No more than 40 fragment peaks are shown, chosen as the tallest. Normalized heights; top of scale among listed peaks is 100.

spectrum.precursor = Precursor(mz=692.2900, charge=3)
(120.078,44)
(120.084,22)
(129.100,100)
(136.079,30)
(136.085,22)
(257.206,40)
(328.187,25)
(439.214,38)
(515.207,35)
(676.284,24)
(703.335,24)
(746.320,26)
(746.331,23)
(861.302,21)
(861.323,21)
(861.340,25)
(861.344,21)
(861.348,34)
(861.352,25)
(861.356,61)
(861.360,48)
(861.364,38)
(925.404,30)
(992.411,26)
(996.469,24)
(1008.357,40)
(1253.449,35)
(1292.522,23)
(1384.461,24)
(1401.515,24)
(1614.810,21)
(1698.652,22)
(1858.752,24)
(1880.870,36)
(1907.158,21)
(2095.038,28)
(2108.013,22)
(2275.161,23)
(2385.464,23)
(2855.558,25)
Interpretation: [-17.0265]-QAERYDDM[+15.9949]AACMKSVTEQ, high
Elemental formula: C83H131N23O33S3
Matched intensity: 17%
Bond coverage: 7 of 17
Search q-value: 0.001
Protein: 14-3-3 protein zeta/delta (YWHAZ, P63104)
Residues: 15-32
Taxon: Homo sapiens
Measured neutral mass: 2073.848 Da
Order not shown by the fragments: Q1-D6, K13-V15, T16-Q18
Identified fragments: 925.404 -> y8 | 746.320 -> b6 | 861.340 -> b7 | 1008.357 -> b8 | 1253.449 -> b11 | 1384.461 -> b12 | 1698.652 -> b15

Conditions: The sample is from Homo sapiens. The sample: run type: fraction series; strain: IHW09090; material: HLA-homozygous B lymphoblastoid cells; medium: RPMI with 15% fetal bovine serum and sodium pyruvate; extract: HLA-DQ-bound peptides (SPVL3 antibody affinity eluate); fraction: RP-HPLC fraction 22. Digestion: none; peptides measured without protease treatment. Analysis was carried out on TripleTOF 5600.